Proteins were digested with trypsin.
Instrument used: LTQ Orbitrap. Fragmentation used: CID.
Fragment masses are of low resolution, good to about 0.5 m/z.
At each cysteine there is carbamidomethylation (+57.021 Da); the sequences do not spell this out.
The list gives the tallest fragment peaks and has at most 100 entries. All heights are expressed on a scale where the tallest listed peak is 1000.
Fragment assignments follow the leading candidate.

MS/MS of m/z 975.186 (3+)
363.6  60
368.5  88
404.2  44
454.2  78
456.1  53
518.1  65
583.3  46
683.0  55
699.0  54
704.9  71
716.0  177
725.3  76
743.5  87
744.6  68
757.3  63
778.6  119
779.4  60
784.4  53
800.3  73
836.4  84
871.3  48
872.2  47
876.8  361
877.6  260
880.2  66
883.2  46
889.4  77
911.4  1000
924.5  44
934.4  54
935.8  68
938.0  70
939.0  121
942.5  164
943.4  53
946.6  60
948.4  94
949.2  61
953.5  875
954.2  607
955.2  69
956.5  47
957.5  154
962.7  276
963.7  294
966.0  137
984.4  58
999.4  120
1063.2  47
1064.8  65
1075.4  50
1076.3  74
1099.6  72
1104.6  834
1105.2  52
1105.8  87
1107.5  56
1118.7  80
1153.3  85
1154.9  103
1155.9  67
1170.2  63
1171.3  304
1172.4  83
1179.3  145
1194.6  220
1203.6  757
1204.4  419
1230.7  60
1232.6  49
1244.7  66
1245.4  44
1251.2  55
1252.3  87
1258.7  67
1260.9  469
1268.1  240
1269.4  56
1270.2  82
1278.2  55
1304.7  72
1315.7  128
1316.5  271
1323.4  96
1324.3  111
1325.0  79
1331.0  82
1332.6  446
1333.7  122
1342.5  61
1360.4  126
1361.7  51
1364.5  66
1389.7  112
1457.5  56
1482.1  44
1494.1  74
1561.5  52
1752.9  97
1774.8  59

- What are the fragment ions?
  743.5: y6, 871.3: y7 +Q, 984.4: y8 +I, 1099.6: y9 +D, 1457.5: y12 +TEQ, 778.6: y13^2 +V, 1752.9: y15 +PV, 876.8: y15^2, 934.4: y16^2 +D, 962.7: y17^2 +G, 1104.6: y20^2 +PAD, 1203.6: y22^2 +PT, 1260.9: y23^2 +N, 1324.3: y24^2 +Q, 518.1: b4, 716.0: b6 +PT, 999.4: b9 +PAD, 1171.3: b11 +GD, 784.4: b15^2, 1332.6: b24^2, 1389.7: b25^2 +I, 1194.6: y22-H2O^2, 1315.7: y24-H2O^2, 1153.3: b11-H2O, 1323.4: b24-H2O^2, 1154.9: b21^2 or y21^2, 1268.1: b23^2 or b12, 1172.4: b11 13C

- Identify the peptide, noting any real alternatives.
  M[Oxidation]KQNPTPADGDPVVTEQDIQKIIEIK
Est. probability: 0.99

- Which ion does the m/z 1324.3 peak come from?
  mz=1324.3; ion=y24^2; description=the last 24 residues (QNPTPADGDPVVTEQDIQKIIEIK), charge 2+

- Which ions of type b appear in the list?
  b4, b6, b9, b11, b15, b24 and b25.